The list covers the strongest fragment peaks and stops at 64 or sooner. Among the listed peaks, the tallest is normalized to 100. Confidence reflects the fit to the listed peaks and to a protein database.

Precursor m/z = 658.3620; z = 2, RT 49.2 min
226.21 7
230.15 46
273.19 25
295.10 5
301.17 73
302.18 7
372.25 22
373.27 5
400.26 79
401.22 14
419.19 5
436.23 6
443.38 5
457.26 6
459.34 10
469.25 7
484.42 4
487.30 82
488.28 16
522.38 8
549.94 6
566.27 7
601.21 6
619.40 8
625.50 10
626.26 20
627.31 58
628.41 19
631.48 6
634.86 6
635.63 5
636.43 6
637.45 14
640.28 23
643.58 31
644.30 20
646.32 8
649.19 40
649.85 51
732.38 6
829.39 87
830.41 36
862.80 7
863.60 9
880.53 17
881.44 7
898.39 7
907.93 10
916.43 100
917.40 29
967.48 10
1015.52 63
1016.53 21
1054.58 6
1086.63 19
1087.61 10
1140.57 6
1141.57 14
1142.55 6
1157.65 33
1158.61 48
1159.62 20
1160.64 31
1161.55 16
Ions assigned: y4 436.23; y7 +APQ 732.38; y8 +P 829.39; y9 +S 916.43; y10 +V 1015.52; b1 +[TMT6plex]-A 301.17; b2 +V 400.26; b3 +S 487.30; b7 880.53; b8 +S 967.48; b9 +S 1054.58; b10 +S 1141.57; y4-NH3 419.19; y6-NH3 644.30; y9-H2O 898.39; b3-H2O 469.25; b4-H2O 566.27; b5-H2O 637.45; a1 273.19; a2 372.25; a3 459.34; parent-H2O(2+) 649.19; b2 M+1 401.22; b3 M+1 488.28; y8 M+1 830.41; b7 M+1 881.44; y9 M+1 917.40; y10 M+1 1016.53; b10 M+1 1142.55
Rank 1: [TMT6plex]-AVSPAPQSSSR [99%]
Mods: a TMT 6/10/11-plex tag on the N-terminus
Chemical formula: C52[13C]4H95N16[15N]O19
Theoretical neutral mass: 1314.7095 Da
Mass error: -0.0 ppm
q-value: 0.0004
Order taken from the database: A5-Q7

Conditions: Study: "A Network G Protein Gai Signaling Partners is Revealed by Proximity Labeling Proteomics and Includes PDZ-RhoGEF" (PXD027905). The sample material stems from Homo sapiens. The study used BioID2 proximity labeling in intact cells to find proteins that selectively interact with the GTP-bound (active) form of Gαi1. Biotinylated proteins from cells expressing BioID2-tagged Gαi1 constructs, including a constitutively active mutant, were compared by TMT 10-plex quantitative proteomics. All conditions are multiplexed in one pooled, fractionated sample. Cleavage enzyme: trypsin. The mass spectrometer used was Orbitrap Fusion, with CID as the fragmentation method. The fragment scans are low resolution (about ±0.5 m/z).